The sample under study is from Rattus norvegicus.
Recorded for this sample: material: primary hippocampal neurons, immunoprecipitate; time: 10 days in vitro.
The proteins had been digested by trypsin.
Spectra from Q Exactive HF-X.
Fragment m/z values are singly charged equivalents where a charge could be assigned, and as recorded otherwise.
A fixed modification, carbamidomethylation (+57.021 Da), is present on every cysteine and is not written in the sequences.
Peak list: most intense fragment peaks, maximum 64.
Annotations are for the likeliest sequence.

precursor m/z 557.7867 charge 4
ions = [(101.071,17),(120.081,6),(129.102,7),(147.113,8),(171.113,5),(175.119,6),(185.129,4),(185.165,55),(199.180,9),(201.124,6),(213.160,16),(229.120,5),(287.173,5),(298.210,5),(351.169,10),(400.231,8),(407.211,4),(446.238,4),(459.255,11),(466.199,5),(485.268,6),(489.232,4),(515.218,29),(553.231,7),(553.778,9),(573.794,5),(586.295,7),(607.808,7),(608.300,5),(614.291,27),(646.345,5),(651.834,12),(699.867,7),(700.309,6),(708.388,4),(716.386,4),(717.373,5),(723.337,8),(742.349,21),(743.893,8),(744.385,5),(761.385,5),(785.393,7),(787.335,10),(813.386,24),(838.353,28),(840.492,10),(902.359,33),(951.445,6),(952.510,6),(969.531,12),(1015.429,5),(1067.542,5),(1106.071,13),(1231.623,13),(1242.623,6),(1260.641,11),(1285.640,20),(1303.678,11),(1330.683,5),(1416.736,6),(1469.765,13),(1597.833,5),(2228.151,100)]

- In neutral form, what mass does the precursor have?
  2227.118 Da [(m/z − 1.00728) × 4].

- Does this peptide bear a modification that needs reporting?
  Modifications to report: none.

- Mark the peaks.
  101.071 is imm Q, 120.081 is imm F, 175.119 is y1+, 400.231 is y4+, 485.268 is y8++, 515.218 is b4+, 586.295 is a5+, 607.808 is y10-NH3++, 614.291 is b5+, 651.834 is y11++, 699.867 is y12-NH3++, 708.388 is y12++, 742.349 is b6+, 743.893 is y13++, 785.393 is a7+, 813.386 is b7+, 840.492 is y7+, 952.510 is y8-NH3+, 969.531 is y8+, 1067.542 is y9-NH3+, 1231.623 is y10+, 1285.640 is y11-NH3+, 1469.765 is y13-NH3+, 1597.833 is y14-NH3+

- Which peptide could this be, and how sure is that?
  NRDEVQALAFDEQRRPGAR (0.99)

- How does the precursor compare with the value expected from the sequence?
  By calculation the m/z is 557.7874, which means an error of -1.3 ppm.